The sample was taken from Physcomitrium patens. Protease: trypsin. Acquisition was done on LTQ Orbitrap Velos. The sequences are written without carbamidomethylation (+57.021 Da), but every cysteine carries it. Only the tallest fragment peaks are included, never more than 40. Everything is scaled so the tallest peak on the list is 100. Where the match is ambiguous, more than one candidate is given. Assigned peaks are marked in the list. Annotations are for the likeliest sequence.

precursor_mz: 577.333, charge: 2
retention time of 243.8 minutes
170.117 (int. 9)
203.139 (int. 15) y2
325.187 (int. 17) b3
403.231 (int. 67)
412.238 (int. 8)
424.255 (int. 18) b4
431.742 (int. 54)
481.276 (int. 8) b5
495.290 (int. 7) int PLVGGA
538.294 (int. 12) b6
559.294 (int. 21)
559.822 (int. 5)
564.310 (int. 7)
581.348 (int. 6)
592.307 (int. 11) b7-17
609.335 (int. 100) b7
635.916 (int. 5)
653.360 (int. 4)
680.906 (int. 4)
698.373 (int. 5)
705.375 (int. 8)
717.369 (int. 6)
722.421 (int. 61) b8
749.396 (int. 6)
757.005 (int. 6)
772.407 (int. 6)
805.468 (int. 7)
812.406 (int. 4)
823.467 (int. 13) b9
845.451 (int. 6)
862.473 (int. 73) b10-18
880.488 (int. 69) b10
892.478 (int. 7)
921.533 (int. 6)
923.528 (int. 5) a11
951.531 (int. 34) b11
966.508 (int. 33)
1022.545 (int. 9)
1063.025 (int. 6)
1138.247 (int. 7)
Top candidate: NPLVGGAITGAAL [secure]
Mods: none | Elemental formula: C51H88N14O16 | Calculated mass: 1152.6503 Da | Explained intensity: 59% | Backbone bonds with an ion: 9 of 12 | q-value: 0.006 | Observed mass: 1152.651 Da | Order not shown by the fragments: N1-L3, A12-L13